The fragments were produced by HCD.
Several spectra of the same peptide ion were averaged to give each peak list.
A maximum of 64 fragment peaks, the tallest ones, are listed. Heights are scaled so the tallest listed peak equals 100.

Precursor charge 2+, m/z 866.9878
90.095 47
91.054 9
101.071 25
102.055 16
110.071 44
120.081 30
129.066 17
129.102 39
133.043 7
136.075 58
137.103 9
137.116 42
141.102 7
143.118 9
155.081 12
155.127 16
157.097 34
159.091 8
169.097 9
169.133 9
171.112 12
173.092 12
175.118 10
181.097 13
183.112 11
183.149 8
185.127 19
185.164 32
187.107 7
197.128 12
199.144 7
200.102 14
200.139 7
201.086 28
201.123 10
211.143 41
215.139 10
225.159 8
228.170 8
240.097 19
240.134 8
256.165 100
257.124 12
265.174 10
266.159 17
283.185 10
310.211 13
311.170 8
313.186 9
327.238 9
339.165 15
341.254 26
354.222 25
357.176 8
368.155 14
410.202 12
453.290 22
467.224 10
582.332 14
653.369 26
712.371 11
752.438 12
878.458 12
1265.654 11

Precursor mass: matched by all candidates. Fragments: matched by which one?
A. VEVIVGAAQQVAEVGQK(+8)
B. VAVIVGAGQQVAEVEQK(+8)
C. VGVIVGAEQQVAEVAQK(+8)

Choose C, VGVIVGAEQQVAEVAQK(+8). Matched b and y ions stand at 2 for A, 3 for B and 10 for C.

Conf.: firm
Matched peaks:
mz,ion
101.07,imm. Q
102.06,imm. E
129.10,a2
137.12,y1-18
155.13,y1
157.10,b2
228.17,a3
256.17,b3
265.17,y2-18
266.16,y2-17
283.19,y2
354.22,y3
357.18,VGAE internal
453.29,y4
582.33,y5
653.37,y6
752.44,y7
1265.65,y12